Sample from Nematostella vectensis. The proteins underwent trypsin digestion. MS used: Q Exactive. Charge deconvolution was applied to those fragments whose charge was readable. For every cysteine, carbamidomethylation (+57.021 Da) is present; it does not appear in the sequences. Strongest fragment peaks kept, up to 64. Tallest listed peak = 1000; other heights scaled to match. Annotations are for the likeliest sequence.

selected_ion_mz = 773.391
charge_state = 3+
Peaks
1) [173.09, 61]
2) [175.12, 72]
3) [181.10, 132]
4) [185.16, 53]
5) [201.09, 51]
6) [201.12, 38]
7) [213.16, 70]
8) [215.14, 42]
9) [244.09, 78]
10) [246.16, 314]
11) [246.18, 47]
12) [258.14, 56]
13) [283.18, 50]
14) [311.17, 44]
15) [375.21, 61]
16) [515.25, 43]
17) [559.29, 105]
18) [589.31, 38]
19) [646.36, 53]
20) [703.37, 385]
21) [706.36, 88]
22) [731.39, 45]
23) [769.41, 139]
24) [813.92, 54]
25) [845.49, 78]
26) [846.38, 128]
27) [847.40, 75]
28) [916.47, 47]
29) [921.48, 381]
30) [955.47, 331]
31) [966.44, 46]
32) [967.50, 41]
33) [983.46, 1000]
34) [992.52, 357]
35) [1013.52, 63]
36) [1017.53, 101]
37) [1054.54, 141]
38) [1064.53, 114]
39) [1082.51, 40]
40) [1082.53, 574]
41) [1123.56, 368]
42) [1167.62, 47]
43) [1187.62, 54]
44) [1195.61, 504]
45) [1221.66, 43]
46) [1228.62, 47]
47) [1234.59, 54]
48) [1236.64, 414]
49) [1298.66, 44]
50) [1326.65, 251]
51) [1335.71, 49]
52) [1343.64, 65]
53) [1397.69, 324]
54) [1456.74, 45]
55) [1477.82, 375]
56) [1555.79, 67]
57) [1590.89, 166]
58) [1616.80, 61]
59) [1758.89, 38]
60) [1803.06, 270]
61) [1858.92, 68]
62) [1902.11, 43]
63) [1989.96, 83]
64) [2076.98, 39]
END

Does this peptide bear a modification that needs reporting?
None to report.

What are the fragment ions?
{"y1 +R": 175.12, "y2 +A": 246.16, "y3^2 +D": 181.10, "y6 +LTA": 646.36, "y7 +G": 703.37, "y9 +FA": 921.48, "y10 +A": 992.52, "y11 +M": 1123.56, "y12 +L": 1236.64, "y13 +V": 1335.71, "y19": 2076.98, "b8": 983.46, "b9 +V": 1082.53, "b10 +L": 1195.61, "b11 +M": 1326.65, "b12 +A": 1397.69, "b8-17": 966.44, "b9-18": 1064.53, "b10-18^2": 589.31, "a8": 955.47, "a9": 1054.54, "a10": 1167.62, "a11": 1298.66, "int(TA)": 173.09, "int(VL-28)": 185.16, "int(VL)": 213.16, "int(TL)": 215.14}

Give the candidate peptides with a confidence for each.
KICTLDDHVLMAFAGLTADAR
Probability: 99%